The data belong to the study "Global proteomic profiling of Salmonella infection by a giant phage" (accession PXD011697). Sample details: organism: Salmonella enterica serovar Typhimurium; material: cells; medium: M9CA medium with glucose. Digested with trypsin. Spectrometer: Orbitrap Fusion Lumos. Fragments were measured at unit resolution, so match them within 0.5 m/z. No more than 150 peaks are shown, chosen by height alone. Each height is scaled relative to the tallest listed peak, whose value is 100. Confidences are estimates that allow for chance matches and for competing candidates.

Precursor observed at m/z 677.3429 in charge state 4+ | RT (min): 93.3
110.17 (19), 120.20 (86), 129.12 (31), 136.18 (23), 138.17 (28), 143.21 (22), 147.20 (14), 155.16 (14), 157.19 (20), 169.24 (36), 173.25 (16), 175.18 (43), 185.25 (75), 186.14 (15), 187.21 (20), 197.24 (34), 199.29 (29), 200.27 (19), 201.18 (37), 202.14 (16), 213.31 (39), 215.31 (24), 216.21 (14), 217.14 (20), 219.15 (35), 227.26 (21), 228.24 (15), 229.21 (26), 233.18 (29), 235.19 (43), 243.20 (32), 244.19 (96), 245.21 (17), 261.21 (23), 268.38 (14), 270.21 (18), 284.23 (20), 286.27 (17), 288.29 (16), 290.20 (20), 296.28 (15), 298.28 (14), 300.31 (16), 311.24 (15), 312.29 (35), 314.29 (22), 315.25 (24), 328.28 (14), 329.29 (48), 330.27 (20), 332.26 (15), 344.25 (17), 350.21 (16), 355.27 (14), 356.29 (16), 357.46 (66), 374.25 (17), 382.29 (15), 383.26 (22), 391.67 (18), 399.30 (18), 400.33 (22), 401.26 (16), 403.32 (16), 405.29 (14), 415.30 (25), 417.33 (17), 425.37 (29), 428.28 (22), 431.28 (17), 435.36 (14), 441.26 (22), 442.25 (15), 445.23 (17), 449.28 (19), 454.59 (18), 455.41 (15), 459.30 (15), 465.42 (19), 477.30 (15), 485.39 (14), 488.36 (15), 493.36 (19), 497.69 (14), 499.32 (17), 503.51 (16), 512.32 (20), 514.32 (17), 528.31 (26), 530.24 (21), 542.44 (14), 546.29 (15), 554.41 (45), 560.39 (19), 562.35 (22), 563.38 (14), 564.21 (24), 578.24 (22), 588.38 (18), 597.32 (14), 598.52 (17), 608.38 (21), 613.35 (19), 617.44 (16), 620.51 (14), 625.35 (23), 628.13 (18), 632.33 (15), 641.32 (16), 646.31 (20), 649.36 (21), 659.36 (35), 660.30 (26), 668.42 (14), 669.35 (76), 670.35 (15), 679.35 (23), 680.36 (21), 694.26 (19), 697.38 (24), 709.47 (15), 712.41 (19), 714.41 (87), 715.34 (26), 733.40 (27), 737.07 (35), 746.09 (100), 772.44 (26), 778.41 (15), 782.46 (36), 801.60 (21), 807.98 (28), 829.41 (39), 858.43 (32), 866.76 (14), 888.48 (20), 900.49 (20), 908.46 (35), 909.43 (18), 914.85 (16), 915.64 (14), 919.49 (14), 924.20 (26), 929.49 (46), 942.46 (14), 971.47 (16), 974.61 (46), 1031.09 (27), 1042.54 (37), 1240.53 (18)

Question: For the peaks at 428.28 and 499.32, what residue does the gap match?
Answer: Spacing 71.04 -> alanine (A), residue mass 71.04.

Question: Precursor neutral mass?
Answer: By the relation M = (m/z − 1.00728) × 4, M is 2705.342 Da.

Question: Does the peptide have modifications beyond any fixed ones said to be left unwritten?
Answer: Yes. To be listed: oxidation on M7.

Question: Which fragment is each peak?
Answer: 175.18 [y1], 312.29 [y2], 425.37 [y3], 213.31 [y3^2], 554.41 [y4], 669.35 [y5], 782.46 [y6], 929.49 [y7], 1042.54 [y8], 746.09 [y12^2], 924.20 [y15^2], 1031.09 [y17^2], 129.12 [b2], 244.19 [b3], 428.28 [b5], 499.32 [b6], 646.31 [b7], 737.07 [y18^3 or y12-H2O^2], 974.61 [y16^2 or b10], 110.17 [Imm-H], 120.20 [Imm-F], 670.35 [y5 iso1]

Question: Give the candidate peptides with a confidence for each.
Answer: AGDLAAM(+15.99)LTNLEPHDVLFIDEIHR 99%

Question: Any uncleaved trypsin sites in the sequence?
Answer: Missed cleavages: none.

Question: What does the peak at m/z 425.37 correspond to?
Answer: m/z 425.37 = y3; the last 3 residues (IHR), charge 1+.